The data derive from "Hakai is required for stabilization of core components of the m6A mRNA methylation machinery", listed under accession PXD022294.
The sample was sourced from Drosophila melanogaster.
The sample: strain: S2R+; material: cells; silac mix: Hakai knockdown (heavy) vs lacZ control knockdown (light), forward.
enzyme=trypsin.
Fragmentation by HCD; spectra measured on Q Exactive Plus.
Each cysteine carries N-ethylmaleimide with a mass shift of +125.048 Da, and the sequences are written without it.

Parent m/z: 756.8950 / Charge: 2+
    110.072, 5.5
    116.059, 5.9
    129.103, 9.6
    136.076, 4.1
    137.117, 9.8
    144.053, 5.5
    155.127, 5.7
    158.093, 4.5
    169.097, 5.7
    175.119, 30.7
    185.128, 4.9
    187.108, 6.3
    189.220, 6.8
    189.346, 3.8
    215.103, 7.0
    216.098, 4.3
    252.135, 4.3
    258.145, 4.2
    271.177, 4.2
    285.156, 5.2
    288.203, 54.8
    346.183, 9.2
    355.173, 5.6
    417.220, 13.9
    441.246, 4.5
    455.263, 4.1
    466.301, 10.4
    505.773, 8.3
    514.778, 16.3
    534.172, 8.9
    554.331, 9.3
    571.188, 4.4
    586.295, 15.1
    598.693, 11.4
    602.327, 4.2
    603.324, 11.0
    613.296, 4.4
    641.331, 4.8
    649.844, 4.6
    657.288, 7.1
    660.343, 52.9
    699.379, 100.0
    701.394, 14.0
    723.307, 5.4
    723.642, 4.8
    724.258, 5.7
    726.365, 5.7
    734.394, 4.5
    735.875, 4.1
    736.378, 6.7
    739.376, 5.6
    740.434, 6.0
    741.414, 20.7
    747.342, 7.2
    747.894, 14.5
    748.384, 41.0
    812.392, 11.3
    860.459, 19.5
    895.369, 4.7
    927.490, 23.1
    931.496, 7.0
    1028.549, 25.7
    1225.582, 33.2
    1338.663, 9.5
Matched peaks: 175.119 y1, 288.203 y2, 602.327 y5, 701.394 y6, 927.490 y8, 649.844 y11²⁺, 699.379 y12²⁺, 215.103 b2, 586.295 b5, 812.392 b7, 1225.582 b11, 613.296 b11²⁺, 1338.663 b12, 158.093 y1-NH3, 271.177 y2-NH3, 641.331 y11-NH3²⁺, 187.108 a2, 747.894 precursor-H2O²⁺, 748.384 precursor-NH3²⁺, 216.098 int(SQ), 285.156 int(VGQ)
Ranked matches:
#1 DVSQRPEVGQELR (almost certain, 99%)
PTMs: none
Theoretical neutral mass: 1511.7692 Da
Mass error: +4.1 ppm
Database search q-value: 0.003
Source protein: Chaperone Ric-8 (ric8a, Q9W358)
Protein positions: 402-414
Organism: Drosophila melanogaster
Precursor neutral mass: 1511.775 Da